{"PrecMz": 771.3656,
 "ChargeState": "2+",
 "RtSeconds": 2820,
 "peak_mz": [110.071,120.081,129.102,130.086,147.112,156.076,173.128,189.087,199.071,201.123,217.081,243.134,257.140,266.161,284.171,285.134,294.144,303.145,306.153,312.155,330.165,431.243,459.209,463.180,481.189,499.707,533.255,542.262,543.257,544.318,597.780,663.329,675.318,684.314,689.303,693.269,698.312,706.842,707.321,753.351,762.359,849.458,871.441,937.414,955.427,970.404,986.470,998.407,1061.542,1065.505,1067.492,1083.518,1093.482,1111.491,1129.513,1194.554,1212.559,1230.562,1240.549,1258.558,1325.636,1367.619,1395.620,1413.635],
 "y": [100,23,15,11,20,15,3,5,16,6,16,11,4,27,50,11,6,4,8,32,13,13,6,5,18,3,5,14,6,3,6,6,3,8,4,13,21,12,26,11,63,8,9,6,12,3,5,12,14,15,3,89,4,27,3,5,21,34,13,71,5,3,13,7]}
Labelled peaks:
147.11,y1 +K
284.17,y2 +H
431.24,y3 +F
544.32,y4 +L
849.46,y7 +AYA
986.47,y8 +D[Cation:Na]
1083.52,y9 +P
542.26,y9++
1212.56,y10 +E
1325.64,y11 +L
663.33,y11++
706.84,y12++ +S
217.08,b2 +ES
330.17,b3 +L
459.21,b4 +E
693.27,b6 +PD[Cation:Na]
998.41,b9 +AYA
1111.49,b10 +L
1258.56,b11 +F
1395.62,b12 +H
698.31,b12++
129.10,y1-H2O
130.09,y1-NH3
266.16,y2-H2O
1065.51,y9-H2O
533.26,y9-H2O++
1194.55,y10-H2O
597.78,y10-H2O++
199.07,b2-H2O
312.16,b3-H2O
1093.48,b10-H2O
1240.55,b11-H2O
689.30,b12-H2O++
189.09,a2
1230.56,a11
1367.62,a12
762.36,prec-H2O++
173.13,int SL-CO
201.12,int SL
243.13,int LE
257.14,int FH-CO
285.13,int FH
110.07,immonium H
120.08,immonium F
Match: ESLEPDAYALFHK with a sodium ion in place of a proton (+21.982 Da); the site is not settled (90%)
From protein: E3 ubiquitin-protein ligase RNF31 (RNF31, Q96EP0)
Neutral mass: 1540.717 Da

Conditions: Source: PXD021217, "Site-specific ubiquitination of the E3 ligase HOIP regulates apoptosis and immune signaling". The sample was sourced from Homo sapiens. The sample: strain: HEK293T; material: cells; extract: GST-linear TUBE pulldown, in-gel tryptic digest. Proteolytic enzyme: trypsin. The mass spectrometer used was Q Exactive, with HCD as the fragmentation method.